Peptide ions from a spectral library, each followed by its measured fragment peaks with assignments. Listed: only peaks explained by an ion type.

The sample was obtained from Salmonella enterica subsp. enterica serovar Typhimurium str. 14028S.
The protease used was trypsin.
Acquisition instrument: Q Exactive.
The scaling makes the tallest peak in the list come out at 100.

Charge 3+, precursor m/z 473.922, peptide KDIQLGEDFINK
485.271 = 100 <b4>
374.241 = 100 <y3>
822.395 = 88 <y7>
261.157 = 65 <y2>
636.336 = 56 <y5>
468.247 = 49 <y8 2+>
120.081 = 46 <imm F>
357.213 = 33 <b3>
244.129 = 32 <b2>
521.308 = 32 <y4>
765.385 = 31 <y6>
226.119 = 29 <b2-H2O>
129.102 = 27 <y1-H2O>
235.107 = 21 <internal DF-CO>
102.055 = 20 <imm E>
263.102 = 16 <internal DF>
450.231 = 15 <b8 2+>
187.072 = 13 <internal GE>
243.140 = 12 <b4 2+>
147.114 = 8 <y1>
Confidence in the match: 99%

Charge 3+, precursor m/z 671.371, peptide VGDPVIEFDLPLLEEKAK
927.551 = 100 <y8>
1544.859 = 46 <y13>
1740.978 = 46 <y15>
1431.772 = 42 <y12>
1302.731 = 38 <y11>
717.413 = 25 <y6>
1155.661 = 20 <y10>
1040.636 = 20 <y9>
701.350 = 16 <internal PVIEFD>
197.129 = 14 <internal PV>
604.331 = 14 <y5>
830.497 = 13 <y7>
169.134 = 13 <internal PV-CO>
272.124 = 13 <b3>
1913.013 = 10 <y17>
439.255 = 9 <internal PVIE>
972.467 = 9 <b9>
1413.763 = 9 <y12-H2O>
1643.937 = 8 <y14>
369.177 = 8 <b4>
475.288 = 7 <y4>
310.213 = 7 <internal PVI>
505.229 = 6 <internal IEFD>
243.134 = 6 <internal IE>
468.246 = 6 <b5>
312.156 = 6 <internal DPV>
157.097 = 6 <b2>
581.331 = 6 <b6>
586.324 = 5 <y5-H2O>
392.145 = 5 <internal EFD>
909.539 = 4 <y8-H2O>
183.149 = 4 <internal LP-CO>
1085.556 = 4 <b10>
374.134 = 4 <internal EFD-H2O>
346.244 = 4 <y3>
211.144 = 3 <internal LP>
270.108 = 3 <internal GDP>
453.271 = 3 <internal PLLE>
263.103 = 3 <internal FD>
215.139 = 2 <internal IE-CO>
341.181 = 2 <a4>
425.236 = 2 <internal DPVI>
1722.968 = 2 <y15-H2O>
218.150 = 2 <y2>
185.165 = 2 <internal VI-CO>
200.139 = 2 <y2-H2O>
213.160 = 2 <internal VI>
213.087 = 2 <internal DP>
Confidence in the match: 99%

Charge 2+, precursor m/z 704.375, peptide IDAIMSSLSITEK
995.509 = 100 <y9>
300.155 = 67 <b3>
864.470 = 52 <y8>
229.118 = 41 <b2>
1108.592 = 19 <y10>
1179.629 = 17 <y11>
977.497 = 17 <y9-H2O>
377.204 = 16 <y3>
777.435 = 16 <y7>
577.318 = 14 <y5>
385.244 = 12 <a4>
201.123 = 9 <a2>
157.134 = 8 <internal AI-CO>
431.197 = 7 <internal DAIM>
1294.645 = 7 <y12>
690.403 = 5 <y6>
490.287 = 4 <y4>
413.240 = 4 <b4>
129.103 = 3 <y1-H2O>
272.161 = 3 <a3>
185.128 = 3 <internal AI>
147.113 = 3 <y1>
846.458 = 2 <y8-H2O>
104.053 = 2 <imm M>
258.144 = 2 <y2-H2O>
Confidence in the match: 99%